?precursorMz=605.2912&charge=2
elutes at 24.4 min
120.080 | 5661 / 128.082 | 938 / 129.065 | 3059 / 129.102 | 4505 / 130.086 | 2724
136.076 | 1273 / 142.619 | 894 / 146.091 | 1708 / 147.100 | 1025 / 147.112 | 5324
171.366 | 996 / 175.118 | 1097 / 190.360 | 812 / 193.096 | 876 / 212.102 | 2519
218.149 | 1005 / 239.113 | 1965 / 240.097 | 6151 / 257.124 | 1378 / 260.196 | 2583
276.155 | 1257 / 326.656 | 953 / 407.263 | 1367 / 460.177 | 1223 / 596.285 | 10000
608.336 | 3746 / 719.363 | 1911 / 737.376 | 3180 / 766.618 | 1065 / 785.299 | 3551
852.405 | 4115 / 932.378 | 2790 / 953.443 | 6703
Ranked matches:
#1 QQTDESNFLK: 0.99
Modified residues: none
Chemical formula: C51H80N14O20
Precursor mass error: +0.4 ppm
Matched intensity: 77%
Cleavages seen: 7 of 9
Source protein: E3 ubiquitin-protein ligase bre-1 (rfp-1, P34537)
Position in protein: 82-91
Protein's organism: Caenorhabditis elegans
Observed mass: 1208.568 Da
Residues the ladder does not order: S6-N7
Matched peaks: 596.285: prec-H2O++, 953.443: y8, 240.097: b2-NH3, 120.080: Imm-F, 147.112: y1, 129.102: y1-H2O, 852.405: y7, 608.336: y5, 785.299: b7-H2O, 737.376: y6, 932.378: b8-H2O, 130.086: y1-NH3, 260.196: y2, 239.113: b2-H2O, 719.363: y6-H2O, 257.124: b2, 407.263: y3

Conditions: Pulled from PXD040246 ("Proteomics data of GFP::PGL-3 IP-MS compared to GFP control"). The sample derives from Caenorhabditis elegans. The protease used was trypsin. Data were collected with HCD fragmentation on Orbitrap Exploris 480.